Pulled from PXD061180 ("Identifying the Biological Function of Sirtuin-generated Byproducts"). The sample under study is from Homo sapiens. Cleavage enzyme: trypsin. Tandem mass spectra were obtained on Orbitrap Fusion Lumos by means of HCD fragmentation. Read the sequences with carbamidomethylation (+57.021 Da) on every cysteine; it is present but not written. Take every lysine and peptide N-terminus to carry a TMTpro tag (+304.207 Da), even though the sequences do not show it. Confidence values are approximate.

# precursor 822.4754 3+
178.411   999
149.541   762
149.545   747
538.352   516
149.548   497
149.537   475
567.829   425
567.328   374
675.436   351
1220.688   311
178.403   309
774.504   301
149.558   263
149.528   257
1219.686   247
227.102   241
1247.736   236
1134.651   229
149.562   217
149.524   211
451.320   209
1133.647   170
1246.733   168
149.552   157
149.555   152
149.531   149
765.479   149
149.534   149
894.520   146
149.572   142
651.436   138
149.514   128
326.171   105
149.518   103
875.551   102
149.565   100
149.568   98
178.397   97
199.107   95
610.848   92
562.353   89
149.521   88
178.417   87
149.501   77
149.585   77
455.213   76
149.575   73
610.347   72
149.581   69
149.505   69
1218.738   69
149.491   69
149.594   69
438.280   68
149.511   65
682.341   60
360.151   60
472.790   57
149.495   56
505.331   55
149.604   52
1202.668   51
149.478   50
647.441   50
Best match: SLGLVTSNGLPEVENLSK (confident, 99%)
Elemental formula: C96[13C]14H187N23[15N]4O35
Theoretical neutral mass: 2464.4034 Da
Matched intensity: 33%
Cleavages seen: 12 of 17
Protein match: Retinoblastoma-associated protein (RB1, P06400)
Fragment annotation: y2 (538.352); b4 (675.436); y8 M+1 (1220.688); b5 (774.504); y8 (1219.686); b10 M+1 (1247.736); b9 M+1 (1134.651); y1 (451.320); b9 (1133.647); b10 (1246.733); y4 (765.479); y5 (894.520); y3 (651.436); int(PEV) (326.171); b6 (875.551); y8++ M+1 (610.848); b3 (562.353); int(PEVE) (455.213); y8++ (610.347); a10 (1218.738); int(PEVENL) (682.341); int(TSNG) (360.151); b2 (505.331); y8-NH3 (1202.668); a4 (647.441)